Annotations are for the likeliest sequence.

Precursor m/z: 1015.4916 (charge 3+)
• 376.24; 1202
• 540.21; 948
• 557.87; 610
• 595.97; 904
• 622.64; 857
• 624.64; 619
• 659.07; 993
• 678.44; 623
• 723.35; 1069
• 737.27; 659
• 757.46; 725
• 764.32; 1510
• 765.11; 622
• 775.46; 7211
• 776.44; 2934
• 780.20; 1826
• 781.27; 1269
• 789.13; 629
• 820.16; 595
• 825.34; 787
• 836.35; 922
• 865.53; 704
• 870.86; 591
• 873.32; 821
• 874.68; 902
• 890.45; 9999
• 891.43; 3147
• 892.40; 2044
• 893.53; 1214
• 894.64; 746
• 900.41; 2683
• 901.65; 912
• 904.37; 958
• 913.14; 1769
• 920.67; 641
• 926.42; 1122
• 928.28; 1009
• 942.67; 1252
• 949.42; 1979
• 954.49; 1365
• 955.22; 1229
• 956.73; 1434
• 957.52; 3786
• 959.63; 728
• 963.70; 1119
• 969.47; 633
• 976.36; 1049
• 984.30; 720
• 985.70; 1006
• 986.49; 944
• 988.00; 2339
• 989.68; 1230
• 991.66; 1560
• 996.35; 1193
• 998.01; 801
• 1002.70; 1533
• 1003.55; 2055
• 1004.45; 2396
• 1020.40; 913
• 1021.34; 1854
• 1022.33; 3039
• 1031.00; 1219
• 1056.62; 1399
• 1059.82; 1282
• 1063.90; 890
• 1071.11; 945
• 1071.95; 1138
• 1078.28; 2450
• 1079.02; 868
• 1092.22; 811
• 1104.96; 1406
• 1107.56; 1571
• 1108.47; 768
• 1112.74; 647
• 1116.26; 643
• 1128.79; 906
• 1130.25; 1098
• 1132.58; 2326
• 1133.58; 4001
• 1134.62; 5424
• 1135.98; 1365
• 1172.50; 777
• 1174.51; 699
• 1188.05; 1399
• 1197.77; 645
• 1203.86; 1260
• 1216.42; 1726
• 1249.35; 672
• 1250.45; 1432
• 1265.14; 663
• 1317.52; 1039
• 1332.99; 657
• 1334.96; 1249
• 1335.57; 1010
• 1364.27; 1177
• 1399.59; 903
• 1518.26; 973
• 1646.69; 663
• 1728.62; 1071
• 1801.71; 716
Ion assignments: 376.24 -> y1; 678.44 -> y4; 775.46 -> y5; 890.45 -> y6; 1003.55 -> y7; 1132.58 -> y8; 659.07 -> y10++; 723.35 -> y11++; 780.20 -> y12++; 764.32 -> b4; 949.42 -> b6; 1020.40 -> b7; 1133.58 -> b8; 1335.57 -> b10; 1728.62 -> b13; 900.41 -> b14++; 1078.28 -> b17++; 1135.98 -> b18++; 757.46 -> y5-H2O; 1317.52 -> b10-H2O; 956.73 -> y15++ or b15++; 1334.96 -> y22++ or b22++; 776.44 -> y5 isotope; 891.43 -> y6 isotope
Interpretation: [TMT6plex]-M[Oxidation]SNWQGAIDSC[Trioxidation]LEALELDPSNTK[TMT6plex]
ID confidence: moderate, 65%
Runners-up: [TMT6plex]-MSNW[Oxidation]QGAIDSC[Trioxidation]LEALELDPSNTK[TMT6plex] - very weak, 15%

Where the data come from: Organism(s): Homo sapiens. Sample details: fraction: 17. Proteins were digested with trypsin. Spectra from Orbitrap Fusion Lumos, fragmentation method CID. MS2 resolution: low (0.5 m/z tolerance).